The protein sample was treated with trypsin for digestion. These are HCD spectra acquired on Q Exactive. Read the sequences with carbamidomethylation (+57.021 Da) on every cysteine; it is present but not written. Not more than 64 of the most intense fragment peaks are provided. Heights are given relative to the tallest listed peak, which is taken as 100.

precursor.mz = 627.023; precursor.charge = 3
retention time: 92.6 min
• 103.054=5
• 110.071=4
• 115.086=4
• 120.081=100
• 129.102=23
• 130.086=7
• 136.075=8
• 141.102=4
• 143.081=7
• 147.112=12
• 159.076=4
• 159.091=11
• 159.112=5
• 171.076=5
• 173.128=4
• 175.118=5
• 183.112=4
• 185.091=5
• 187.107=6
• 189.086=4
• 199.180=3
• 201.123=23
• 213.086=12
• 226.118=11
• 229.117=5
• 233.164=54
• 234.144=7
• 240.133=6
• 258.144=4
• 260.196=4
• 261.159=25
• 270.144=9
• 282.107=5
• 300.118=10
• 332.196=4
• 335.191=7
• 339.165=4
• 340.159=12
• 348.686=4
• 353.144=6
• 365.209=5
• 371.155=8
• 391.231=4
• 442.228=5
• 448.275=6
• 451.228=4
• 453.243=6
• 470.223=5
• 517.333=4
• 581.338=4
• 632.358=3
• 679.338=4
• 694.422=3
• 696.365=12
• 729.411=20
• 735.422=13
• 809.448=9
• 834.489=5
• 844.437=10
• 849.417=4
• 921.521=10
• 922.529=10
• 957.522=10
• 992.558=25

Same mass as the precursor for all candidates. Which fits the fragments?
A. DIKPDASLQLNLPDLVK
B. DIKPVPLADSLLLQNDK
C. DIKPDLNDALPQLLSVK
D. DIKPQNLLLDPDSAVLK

D (DIKPQNLLLDPDSAVLK). Matching b and y ions: 2 for A, 2 for B, 2 for C and 13 for D.

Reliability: almost certain
Matched peaks:
129.10	y1-H2O
130.09	y1-NH3
147.11	y1
201.12	a2
229.12	b2
240.13	int SAV-H2O
258.14	int SAV
260.20	y2
282.11	int PDS-H2O
300.12	int PDS
340.16	int PQN
348.69	b6++
365.21	y7++
371.16	int PDSA
453.24	int PQNL
470.22	int PDSAV
517.33	y5
632.36	y6
679.34	b6-NH3
696.37	b6
729.41	y7
809.45	b7
844.44	y8
922.53	b8
957.52	y9
Probable second peptide in the scan: FLASVSTVLTSK [z=2] - y2 234.14, b2 261.16, b3 332.20, y3 335.19, y4 448.28, y7 735.42, y8 834.49, y9 921.52, y10 992.56